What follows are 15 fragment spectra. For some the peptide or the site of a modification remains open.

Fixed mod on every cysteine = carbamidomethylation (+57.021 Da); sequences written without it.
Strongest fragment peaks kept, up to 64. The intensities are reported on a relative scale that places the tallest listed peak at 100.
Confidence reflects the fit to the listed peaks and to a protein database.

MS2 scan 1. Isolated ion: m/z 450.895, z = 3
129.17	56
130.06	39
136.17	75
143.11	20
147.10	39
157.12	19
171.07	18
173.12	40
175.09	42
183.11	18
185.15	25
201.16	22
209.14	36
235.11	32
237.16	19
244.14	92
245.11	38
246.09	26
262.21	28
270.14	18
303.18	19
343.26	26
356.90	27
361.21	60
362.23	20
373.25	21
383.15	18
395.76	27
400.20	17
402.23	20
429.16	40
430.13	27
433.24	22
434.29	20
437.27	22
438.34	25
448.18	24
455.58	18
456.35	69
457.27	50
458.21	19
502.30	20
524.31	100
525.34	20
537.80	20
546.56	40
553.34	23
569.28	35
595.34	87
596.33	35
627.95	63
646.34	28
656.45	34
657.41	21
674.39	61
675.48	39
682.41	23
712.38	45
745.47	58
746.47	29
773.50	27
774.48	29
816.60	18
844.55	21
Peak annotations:
ion	m/z
y1 +K	147.10
y2 +D	262.21
y3 +V	361.21
y4 +S	448.18
y5 +F	595.34
y1-H2O	129.17
y3-H2O	343.26
b5-NH3	553.34
y3 iso1	362.23
y5 iso1	596.33
Possible identities:
1) NDQVLQGFSVDK at M+1: fairly confident, 85%
2) CPLPHADASRAR: doubtful, 10%
Stretches of unproven order: N1-G7

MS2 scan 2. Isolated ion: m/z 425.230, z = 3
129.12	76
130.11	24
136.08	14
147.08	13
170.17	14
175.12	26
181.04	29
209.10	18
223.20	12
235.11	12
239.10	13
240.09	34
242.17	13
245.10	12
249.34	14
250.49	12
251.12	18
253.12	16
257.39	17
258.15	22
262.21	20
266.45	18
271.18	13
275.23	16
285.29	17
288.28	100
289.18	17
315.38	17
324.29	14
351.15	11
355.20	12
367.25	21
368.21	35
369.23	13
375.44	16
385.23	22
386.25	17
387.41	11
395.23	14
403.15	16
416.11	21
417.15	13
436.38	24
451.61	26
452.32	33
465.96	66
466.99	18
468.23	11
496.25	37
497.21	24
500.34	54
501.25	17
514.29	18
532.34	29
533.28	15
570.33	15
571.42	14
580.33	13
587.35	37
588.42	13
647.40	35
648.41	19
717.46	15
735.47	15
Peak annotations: no assignments
Possible identities: no reliable match

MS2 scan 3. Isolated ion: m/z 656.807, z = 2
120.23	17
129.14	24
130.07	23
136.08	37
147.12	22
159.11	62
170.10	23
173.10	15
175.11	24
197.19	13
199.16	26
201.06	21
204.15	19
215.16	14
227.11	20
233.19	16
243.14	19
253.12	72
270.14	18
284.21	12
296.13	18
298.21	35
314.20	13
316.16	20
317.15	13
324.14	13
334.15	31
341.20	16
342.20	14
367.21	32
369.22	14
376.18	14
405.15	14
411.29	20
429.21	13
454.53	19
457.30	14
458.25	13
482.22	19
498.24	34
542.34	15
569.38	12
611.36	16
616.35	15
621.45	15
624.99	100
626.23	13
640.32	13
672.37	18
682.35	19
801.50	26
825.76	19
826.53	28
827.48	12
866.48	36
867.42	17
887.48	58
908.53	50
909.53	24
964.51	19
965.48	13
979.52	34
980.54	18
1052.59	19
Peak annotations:
ion	m/z
y1 +K	147.12
y2 +G	204.15
y3 +Y	367.21
y4 +M	498.24
y5 +I	611.36
y6 +A	682.35
y8 +PE	908.53
y9 +A	979.52
b2 +WM[Oxidation]	334.15
b3 +A	405.15
y1-H2O	129.14
b2-H2O	316.16
immonium Y	136.08
y8 iso1	909.53
y9 iso1	980.54
Possible identities:
1) WM[Oxidation]APEAIMYGK: confident, 99%
Species: Homo sapiens
Stretches of unproven order: W1-M2, P4-E5

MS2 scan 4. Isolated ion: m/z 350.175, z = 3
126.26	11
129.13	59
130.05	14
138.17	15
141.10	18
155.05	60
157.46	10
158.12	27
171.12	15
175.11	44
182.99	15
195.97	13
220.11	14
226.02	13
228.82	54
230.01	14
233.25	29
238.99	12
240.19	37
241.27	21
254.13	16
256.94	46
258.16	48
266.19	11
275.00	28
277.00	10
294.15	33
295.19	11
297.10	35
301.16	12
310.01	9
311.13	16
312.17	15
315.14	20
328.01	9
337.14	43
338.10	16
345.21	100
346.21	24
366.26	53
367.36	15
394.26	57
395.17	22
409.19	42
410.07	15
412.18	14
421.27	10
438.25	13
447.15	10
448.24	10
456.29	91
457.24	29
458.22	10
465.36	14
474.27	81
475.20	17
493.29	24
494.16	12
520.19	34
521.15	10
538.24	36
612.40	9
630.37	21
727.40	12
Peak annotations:
ion	m/z
y1 +R	175.11
y3 +SM[Oxidation]	409.19
y4 +E	538.24
b2 +EK	258.16
b4 +PG	412.18
b7 +VES	727.40
y1-NH3	158.12
y3 iso1	410.07
Possible identities:
1) EKPGVESM[Oxidation]R: confident, 99%
Species: Homo sapiens
Stretches of unproven order: E1-K2, P3-G4

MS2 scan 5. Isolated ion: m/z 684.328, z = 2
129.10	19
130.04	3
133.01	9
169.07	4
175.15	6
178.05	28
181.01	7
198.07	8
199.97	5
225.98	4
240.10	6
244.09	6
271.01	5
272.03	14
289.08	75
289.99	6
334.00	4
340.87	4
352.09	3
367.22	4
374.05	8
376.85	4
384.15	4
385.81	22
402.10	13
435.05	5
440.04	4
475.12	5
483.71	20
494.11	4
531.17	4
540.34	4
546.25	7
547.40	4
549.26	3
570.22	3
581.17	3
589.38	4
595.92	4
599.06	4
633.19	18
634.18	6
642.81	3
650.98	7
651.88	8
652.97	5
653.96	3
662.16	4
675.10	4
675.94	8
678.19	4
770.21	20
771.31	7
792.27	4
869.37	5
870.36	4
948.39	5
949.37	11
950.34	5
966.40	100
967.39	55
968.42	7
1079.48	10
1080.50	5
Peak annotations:
ion	m/z
y1 +R	175.15
y4 +QEN	546.25
y5 +S	633.19
y6 +H	770.21
y6^2	385.81
y7 +V	869.37
y8 +P	966.40
y8^2	483.71
y9 +I	1079.48
b3 +CQI	402.10
b8	950.34
y8-H2O	948.39
y8-NH3	949.37
b3-H2O	384.15
b5-NH3	581.17
a1	133.01
a3	374.05
a5	570.22
b2-NH3 or y2-NH3	272.03
y2 or b2	289.08
y5 iso1	634.18
y6 iso1	771.31
y8 iso1	967.39
y9 iso1	1080.50
Possible identities:
1) CQIPVHSQENR: fairly confident, 95%
Species: Homo sapiens
Stretches of unproven order: C1-Q2, E9-N10

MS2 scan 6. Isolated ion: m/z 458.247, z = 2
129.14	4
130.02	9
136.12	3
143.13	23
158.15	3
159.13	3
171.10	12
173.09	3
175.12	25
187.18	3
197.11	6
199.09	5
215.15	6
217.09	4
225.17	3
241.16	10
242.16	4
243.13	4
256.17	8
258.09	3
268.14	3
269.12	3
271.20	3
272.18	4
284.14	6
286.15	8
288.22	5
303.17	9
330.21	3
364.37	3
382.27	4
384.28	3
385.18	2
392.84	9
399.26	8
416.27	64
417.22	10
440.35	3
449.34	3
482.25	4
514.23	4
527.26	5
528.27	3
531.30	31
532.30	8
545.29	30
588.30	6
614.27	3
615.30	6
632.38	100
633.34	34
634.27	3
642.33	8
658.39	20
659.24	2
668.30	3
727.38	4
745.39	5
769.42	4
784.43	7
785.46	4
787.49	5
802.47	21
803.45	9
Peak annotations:
ion	m/z
y1 +R	175.12
y2 +I	288.22
y4 +AG	416.27
y5 +E	545.29
y6 +L	658.39
b2 +EQ	258.09
y1-NH3	158.15
y2-NH3	271.20
y4-NH3	399.26
y5-H2O	527.26
y7-NH3	769.42
b2-NH3	241.16
b4-H2O	482.25
y4 iso1	417.22
y6 iso1	659.24
Possible identities:
1) EQLEAGIR: fairly confident, 85%
2) QELQELR: doubtful, 5%
Another sequence also explains some of the peaks.
Stretches of unproven order: E1-Q2, A5-G6

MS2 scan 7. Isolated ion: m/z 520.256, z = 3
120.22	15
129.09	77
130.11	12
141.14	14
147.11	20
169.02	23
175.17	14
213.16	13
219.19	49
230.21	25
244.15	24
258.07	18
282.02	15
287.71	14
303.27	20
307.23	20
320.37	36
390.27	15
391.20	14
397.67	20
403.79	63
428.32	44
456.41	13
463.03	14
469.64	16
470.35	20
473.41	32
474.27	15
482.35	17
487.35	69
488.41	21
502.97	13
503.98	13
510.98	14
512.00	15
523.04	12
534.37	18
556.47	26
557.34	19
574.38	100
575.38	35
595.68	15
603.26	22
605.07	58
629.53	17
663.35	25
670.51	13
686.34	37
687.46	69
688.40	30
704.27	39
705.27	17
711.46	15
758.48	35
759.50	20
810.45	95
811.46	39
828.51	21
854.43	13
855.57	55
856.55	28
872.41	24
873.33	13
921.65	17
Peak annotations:
ion	m/z
y1 +R	175.17
y2 +K	303.27
y3 +S	390.27
y4 +P	487.35
y4^2	244.15
y5 +S	574.38
y5^2	287.71
y6 +I	687.46
y7 +A	758.48
y8 +P	855.57
y8^2	428.32
b2 +PC	258.07
b5 +SEE	603.26
b6 +T	704.27
b8 +PA	872.41
a2	230.21
y4 iso1	488.41
y5 iso1	575.38
y6 iso1	688.40
b6 iso1	705.27
y7 iso1	759.50
y8 iso1	856.55
b8 iso1	873.33
Possible identities:
1) PCSEETPAISPSKR: confident, 99%
Stretches of unproven order: P1-C2, S3-E5

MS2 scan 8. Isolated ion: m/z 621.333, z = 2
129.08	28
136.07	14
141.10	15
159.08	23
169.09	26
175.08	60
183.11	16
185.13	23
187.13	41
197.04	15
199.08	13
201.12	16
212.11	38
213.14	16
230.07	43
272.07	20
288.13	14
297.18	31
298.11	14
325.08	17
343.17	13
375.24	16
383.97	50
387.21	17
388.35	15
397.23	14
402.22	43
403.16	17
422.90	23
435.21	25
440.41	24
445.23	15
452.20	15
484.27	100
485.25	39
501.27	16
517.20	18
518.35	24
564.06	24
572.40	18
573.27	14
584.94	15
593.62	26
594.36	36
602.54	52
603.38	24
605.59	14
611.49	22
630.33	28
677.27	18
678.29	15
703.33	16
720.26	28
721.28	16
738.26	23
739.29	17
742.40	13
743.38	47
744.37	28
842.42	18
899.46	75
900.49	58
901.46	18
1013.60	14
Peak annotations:
ion	m/z
y1 +R	175.08
y2 +P	272.07
y3 +N[Deamidated]	387.21
y4 +N	501.27
y5 +E	630.33
y6 +I	743.38
y7 +R	899.46
b3 +KVD	343.17
b3-H2O	325.08
b5-H2O	594.36
y6 iso1	744.37
Possible identities:
1) KVDRIENN[Deamidated]PR: leaning, 65%
2) KVDRIEN[Deamidated]NPR: doubtful, 30%
Too few site-determining ions to place the modification firmly.
Species: Homo sapiens

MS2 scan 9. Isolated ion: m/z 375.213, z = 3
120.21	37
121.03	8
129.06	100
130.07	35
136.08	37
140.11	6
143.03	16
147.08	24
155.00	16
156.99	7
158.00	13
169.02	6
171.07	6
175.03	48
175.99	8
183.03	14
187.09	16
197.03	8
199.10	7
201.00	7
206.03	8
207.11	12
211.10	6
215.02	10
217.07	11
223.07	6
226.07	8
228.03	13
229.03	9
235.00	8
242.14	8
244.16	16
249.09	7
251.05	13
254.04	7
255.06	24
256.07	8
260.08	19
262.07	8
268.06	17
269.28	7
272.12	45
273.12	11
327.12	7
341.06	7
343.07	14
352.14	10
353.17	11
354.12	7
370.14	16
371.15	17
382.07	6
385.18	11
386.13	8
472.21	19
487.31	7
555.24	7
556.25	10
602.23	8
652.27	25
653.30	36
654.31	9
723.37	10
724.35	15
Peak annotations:
ion	m/z
y1 +R	175.03
y2 +P	272.12
y3 +A	343.07
y6^3 +LPK	228.03
y7^2 +G	370.14
b6	556.25
b7 +P	653.30
b7^2	327.12
y2-NH3	255.06
y1-NH3 or b3^2	158.00
b7 iso1	654.31
Possible identities:
1) Q[Deamidated]QGAGLPKAPR: tentative, 40%
2) QQ[Deamidated]GAGLPKAPR: doubtful, 20%
Too few site-determining ions to place the modification firmly.

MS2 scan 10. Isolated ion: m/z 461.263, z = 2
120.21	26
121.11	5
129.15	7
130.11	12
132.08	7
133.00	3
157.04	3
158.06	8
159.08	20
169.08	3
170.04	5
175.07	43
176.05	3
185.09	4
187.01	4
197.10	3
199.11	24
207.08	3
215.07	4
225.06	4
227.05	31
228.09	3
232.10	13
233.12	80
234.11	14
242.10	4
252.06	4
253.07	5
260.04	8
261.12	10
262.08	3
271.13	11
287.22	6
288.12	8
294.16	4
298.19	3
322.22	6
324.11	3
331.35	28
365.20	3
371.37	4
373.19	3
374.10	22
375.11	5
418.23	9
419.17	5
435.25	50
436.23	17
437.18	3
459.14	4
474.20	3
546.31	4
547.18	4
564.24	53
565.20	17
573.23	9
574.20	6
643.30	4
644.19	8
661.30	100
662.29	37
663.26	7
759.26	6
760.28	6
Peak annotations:
ion	m/z
y1 +R	175.07
y2 +I	288.12
y3 +F	435.25
y4 +E	564.24
y5 +P	661.30
y5^2	331.35
b2 +FI	261.12
y1-H2O	157.04
y1-NH3	158.06
y2-NH3	271.13
y3-NH3	418.23
y4-H2O	546.31
y5-H2O	643.30
a2	233.12
y3 iso1	436.23
y4 iso1	565.20
y5 iso1	662.29
Possible identities:
1) FIPEFIR: fairly confident, 90%
Stretches of unproven order: F1-I2

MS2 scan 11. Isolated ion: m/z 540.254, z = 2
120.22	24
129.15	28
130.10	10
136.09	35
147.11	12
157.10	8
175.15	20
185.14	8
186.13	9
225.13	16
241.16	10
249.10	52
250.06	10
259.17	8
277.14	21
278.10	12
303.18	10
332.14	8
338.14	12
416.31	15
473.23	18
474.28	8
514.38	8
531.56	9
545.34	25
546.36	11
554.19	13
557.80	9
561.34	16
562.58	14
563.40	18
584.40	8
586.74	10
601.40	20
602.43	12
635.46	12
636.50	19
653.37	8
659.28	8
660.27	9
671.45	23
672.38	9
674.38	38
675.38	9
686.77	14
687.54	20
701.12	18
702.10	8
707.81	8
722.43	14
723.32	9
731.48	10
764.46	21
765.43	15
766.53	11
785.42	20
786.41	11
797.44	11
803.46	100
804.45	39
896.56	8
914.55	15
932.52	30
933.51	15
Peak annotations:
ion	m/z
y1 +R	175.15
y2 +Q	303.18
y3 +L	416.31
y4 +E	545.34
y5 +E	674.38
y6 +E	803.46
y7 +E	932.52
b2 +FE	277.14
y1-H2O	157.10
y6-H2O	785.42
b2-H2O	259.17
a2	249.10
precursor-H2O^2	531.56
y4 iso1	546.36
y5 iso1	675.38
y6 iso1	804.45
y7 iso1	933.51
Possible identities:
1) FEEEELQR: fairly confident, 90%
Stretches of unproven order: none

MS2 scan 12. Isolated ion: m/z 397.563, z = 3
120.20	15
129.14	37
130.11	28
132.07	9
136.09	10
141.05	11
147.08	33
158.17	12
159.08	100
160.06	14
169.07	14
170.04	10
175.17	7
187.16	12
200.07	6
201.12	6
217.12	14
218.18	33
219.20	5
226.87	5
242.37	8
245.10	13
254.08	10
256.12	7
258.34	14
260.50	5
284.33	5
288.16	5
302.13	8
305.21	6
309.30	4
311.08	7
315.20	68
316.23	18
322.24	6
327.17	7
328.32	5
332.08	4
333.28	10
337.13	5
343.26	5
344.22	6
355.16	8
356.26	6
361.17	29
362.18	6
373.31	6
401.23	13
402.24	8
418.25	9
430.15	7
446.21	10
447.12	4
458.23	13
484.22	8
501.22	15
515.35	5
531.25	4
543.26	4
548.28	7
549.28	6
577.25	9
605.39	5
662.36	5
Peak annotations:
ion	m/z
y1 +K	147.08
y2 +A	218.18
y3 +N[Deamidated]	333.28
y4 +L	446.21
b3 +LST	302.13
b4 +R	458.23
b7^2 +SSI	373.31
y1-H2O	129.14
y2-H2O	200.07
y4 iso1	447.12
Possible identities:
1) LSTRSSILN[Deamidated]AK: fairly confident, 95%
Species: Homo sapiens
Stretches of unproven order: L1-T3, S5-I7

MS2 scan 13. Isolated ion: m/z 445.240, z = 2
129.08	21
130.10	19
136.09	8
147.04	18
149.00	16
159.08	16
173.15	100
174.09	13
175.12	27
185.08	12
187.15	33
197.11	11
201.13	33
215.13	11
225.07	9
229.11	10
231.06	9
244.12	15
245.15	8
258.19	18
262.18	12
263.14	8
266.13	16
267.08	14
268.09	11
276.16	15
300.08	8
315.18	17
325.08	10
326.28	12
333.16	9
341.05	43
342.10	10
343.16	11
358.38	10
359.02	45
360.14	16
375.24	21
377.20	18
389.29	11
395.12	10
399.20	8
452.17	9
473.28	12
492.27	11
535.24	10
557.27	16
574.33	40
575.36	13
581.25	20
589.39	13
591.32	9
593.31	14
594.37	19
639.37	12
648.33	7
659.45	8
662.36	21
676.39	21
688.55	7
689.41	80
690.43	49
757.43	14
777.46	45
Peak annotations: no assignments
Possible identities: none found

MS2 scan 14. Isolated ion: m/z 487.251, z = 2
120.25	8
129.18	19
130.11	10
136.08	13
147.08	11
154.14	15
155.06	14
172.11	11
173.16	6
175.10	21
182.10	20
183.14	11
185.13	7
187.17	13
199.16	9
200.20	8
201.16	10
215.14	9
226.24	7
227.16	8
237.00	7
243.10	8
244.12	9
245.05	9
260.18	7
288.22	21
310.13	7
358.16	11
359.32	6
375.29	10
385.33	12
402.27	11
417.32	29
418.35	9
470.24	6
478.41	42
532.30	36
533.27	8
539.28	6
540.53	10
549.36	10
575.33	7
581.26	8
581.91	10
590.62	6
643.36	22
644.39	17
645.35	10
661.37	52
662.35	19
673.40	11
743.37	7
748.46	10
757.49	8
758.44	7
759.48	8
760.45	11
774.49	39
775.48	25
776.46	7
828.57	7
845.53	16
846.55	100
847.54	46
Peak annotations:
ion	m/z
y1 +R	175.10
y3 +LE	417.32
y4 +D	532.30
y5 +E	661.37
y6 +L	774.49
y7 +A	845.53
b2 +QA	200.20
y5-H2O	643.36
y6-NH3	757.49
b2-H2O	182.10
b5-H2O	539.28
a2	172.11
precursor-H2O^2	478.41
y3 iso1	418.35
y4 iso1	533.27
y5 iso1	662.35
y6 iso1	775.48
Possible identities:
1) QALEDLER: leaning, 70%
2) QAIEDELR: doubtful, 20%

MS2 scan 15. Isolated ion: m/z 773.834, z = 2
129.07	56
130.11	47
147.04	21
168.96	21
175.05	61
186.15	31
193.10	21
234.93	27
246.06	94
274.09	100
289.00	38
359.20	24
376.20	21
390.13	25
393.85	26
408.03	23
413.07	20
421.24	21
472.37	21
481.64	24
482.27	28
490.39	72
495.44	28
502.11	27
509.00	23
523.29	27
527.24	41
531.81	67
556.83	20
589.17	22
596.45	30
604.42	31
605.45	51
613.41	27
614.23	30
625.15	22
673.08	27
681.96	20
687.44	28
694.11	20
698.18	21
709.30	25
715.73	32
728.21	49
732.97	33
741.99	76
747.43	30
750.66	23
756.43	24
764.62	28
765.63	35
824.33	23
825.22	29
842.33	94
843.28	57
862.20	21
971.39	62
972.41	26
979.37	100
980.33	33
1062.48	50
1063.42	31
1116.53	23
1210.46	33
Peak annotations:
ion	m/z
y1 +R	175.05
y2 +N	289.00
y3 +T	390.13
y4 +H	527.24
y5 +S	614.23
y6 +N	728.21
y7 +N	842.33
y8 +H	979.37
y8^2	490.39
b2 +SW	274.09
b3 +F	421.24
y7-H2O	824.33
a2	246.06
precursor-H2O^2	764.62
y7 iso1	843.28
y8 iso1	980.33
Possible identities:
1) SWFM[Oxidation]HNNSHTNR: confident, 99%
Species: Homo sapiens
Stretches of unproven order: S1-W2

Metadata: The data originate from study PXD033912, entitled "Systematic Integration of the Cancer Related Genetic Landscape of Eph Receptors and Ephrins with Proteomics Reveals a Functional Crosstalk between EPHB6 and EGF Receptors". The sample was prepared from Homo sapiens. Instrument for these spectra: Orbitrap Fusion. The fragment scans are low resolution (about ±0.5 m/z).